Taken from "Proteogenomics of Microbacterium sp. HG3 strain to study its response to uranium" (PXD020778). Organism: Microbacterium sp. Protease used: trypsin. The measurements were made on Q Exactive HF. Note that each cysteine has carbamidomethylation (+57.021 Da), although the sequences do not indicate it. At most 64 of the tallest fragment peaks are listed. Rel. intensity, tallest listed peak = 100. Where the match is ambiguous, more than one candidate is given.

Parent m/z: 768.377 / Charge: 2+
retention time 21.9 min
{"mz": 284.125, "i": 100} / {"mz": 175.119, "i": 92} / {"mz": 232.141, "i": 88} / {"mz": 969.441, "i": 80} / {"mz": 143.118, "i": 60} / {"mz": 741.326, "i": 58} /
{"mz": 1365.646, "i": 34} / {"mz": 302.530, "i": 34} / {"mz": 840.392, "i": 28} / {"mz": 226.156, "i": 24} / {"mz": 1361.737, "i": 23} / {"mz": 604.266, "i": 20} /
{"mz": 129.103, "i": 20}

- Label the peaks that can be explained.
  175.119 (y1 +R) | 232.141 (y2 +G) | 604.266 (y5 +EQD) | 741.326 (y6 +H) | 840.392 (y7 +V) | 969.441 (y8 +E) | 1365.646 (y12) | 143.118 (a2) | 284.125 (int. PGE)

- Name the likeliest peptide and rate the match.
  AVPGEIEVHEQDGR (confident, 99%)